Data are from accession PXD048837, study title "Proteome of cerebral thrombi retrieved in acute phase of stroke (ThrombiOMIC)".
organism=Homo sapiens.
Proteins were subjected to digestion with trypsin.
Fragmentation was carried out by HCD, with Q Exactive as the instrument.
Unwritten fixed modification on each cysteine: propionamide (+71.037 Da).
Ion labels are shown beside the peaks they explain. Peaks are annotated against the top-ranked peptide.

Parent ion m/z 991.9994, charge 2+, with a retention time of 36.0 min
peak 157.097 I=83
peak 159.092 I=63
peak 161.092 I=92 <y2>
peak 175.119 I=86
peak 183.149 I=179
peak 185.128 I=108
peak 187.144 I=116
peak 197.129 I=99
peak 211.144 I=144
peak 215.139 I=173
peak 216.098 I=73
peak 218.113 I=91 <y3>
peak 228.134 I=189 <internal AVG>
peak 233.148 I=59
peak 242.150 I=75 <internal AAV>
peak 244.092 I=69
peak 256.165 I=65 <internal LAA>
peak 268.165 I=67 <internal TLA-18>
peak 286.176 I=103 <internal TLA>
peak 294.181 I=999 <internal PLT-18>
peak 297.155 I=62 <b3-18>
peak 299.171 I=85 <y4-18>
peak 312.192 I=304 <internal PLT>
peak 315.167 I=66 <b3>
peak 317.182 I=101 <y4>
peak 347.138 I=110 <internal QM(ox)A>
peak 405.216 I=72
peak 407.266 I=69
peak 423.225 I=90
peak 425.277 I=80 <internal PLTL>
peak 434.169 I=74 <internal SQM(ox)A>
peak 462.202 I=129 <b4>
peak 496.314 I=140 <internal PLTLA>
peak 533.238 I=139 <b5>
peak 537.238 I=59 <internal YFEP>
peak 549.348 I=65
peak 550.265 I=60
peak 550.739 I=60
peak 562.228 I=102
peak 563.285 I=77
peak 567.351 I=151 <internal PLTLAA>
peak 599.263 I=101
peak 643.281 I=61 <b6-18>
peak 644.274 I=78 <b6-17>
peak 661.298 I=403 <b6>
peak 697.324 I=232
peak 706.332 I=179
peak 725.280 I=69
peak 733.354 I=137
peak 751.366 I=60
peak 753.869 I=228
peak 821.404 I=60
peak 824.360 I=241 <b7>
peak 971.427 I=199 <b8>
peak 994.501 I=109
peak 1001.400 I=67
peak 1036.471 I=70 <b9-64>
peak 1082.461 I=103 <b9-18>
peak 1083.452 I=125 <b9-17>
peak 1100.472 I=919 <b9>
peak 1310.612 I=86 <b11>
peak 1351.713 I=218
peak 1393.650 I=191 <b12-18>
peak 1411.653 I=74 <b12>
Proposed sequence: VSQM(ox)AQYFEPLTLAAVGAA
P(correct): 0.99
PTMs: oxidation on M4 | Formula: C89H139N21O28S | Precursor error: +1.2 ppm | Intensity explained: 63% | Cleavages seen: 12 of 18 | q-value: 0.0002 | Species: Homo sapiens | Measured neutral mass: 1981.984 Da | Stretches of unproven order: V1-Q3, P10-L11, L13-A15